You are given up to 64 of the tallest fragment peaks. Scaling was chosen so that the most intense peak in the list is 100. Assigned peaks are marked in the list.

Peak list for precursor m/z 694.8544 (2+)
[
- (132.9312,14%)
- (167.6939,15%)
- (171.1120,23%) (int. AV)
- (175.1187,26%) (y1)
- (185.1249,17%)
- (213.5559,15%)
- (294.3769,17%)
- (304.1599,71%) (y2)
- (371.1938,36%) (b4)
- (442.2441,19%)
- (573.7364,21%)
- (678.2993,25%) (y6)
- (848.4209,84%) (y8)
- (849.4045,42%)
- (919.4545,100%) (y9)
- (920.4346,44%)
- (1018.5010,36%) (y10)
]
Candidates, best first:
* ADLAVAGISATDER [highly likely]
Modifications: none
Calculated monoisotopic mass: 1387.6943 Da
Mass error: -0.1 ppm
Explained intensity: 66%
Bonds covered: 6 of 13
From protein: Amino acid ABC transporter, amino acid-binding protein (SPD_1226, A0A0H2ZQB5)
Protein's organism: Streptococcus pneumoniae
Observed mass: 1387.694 Da
Residues whose order the peaks leave open: A1-A4, G7-I8, S9-D12

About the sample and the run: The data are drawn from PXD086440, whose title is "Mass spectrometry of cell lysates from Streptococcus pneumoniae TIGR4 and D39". Organisms in this study: Streptococcus pneumoniae TIGR4 and Streptococcus pneumoniae D39. The proteins were cleaved with trypsin. Tandem mass spectra were obtained on Q Exactive HF by means of HCD fragmentation.